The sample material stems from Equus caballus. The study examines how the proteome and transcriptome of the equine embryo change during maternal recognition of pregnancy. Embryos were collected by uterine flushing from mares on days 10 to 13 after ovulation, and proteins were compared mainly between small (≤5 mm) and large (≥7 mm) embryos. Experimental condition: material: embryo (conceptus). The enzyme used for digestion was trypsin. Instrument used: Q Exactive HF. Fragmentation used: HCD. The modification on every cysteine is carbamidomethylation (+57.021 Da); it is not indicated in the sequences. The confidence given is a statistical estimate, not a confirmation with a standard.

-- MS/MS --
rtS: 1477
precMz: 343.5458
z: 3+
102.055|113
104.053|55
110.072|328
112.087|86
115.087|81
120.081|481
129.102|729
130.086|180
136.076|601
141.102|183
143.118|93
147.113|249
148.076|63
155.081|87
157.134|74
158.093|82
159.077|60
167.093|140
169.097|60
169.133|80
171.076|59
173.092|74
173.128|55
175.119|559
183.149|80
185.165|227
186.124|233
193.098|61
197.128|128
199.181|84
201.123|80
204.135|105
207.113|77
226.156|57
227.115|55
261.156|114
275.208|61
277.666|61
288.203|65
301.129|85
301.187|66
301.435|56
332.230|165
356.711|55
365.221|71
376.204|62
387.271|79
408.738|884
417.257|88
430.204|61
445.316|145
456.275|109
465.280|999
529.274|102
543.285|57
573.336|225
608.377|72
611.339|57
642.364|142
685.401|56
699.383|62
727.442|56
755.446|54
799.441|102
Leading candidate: VLSRGEVIR
Confidence in the match: 99%
Modified residues: none
Elemental formula: C44H81N15O13
Calculated monoisotopic mass: 1027.6138 Da
Mass error: +1.7 ppm
Matched intensity: 37%
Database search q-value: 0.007
Neutral mass: 1027.616 Da
Matched peaks: immonium E = 102.06 | immonium R-NH3 = 112.09 | y_1-NH3 = 158.09 | y_1 = 175.12 | a_2 = 185.17 | y_2 = 288.20 | y_6-NH3^2+ = 356.71 | y_6^2+ = 365.22 | y_3 = 387.27 | y_7^2+ = 408.74 | int. SRGE = 430.20 | y_8-H2O^2+ = 456.28 | y_8^2+ = 465.28 | y_5 = 573.34 | y_7-NH3 = 799.44